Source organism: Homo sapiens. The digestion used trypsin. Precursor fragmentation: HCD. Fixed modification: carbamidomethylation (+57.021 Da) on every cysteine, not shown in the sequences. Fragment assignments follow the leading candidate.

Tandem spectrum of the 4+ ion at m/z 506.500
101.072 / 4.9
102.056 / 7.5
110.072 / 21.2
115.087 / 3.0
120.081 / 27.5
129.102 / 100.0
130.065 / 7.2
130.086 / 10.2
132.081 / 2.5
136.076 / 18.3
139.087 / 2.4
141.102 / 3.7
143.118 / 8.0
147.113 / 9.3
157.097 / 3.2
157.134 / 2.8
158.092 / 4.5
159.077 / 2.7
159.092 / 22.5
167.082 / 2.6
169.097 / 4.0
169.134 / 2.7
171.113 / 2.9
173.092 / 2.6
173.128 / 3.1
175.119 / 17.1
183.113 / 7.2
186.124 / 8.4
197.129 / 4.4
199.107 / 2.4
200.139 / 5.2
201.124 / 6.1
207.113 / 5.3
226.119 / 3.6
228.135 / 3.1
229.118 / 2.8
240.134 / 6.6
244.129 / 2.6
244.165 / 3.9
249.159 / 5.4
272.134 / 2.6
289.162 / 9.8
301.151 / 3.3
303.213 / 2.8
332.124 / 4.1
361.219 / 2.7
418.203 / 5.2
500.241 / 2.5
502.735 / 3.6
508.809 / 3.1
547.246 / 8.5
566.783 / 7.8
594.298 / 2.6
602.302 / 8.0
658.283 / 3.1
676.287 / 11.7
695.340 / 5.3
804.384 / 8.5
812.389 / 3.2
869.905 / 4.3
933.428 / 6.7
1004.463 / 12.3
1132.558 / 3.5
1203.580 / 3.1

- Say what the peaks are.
  y_1+ +R	175.119
y_2+ +N	289.162
y_3+ +E	418.203
y_4+ +E	547.246
y_5+ +E	676.287
y_6+ +K	804.384
y_7+ +E	933.428
y_8+ +A	1004.463
y_8++	502.735
y_9+ +K	1132.558
y_9++	566.783
y_10++ +A	602.302
y_11++ +W	695.340
y_13++ +SF	812.389
y_14++ +D	869.905
b_2+ +VG	157.097
b_5++ +KDS	244.129
y_1-NH3+	158.092
y_2-NH3+	272.134
y_5-H2O+	658.283
b_2-H2O+	139.087
a_2+	129.102
internal GK	186.124
internal AK	200.139
internal GKD	301.151
Imm-E	102.056
Imm-F	120.081
Imm-W	159.092

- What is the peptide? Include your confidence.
  VGKDSFWAKAEKEEENR
Probability: 90%

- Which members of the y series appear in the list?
  y1, y2, y3, y4, y5, y6, y7, y8, y9, y10, y11, y13 and y14.

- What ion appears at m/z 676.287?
  The peak at m/z 676.287 comes from y_5+, that is, the last 5 residues (EEENR), charge 1+.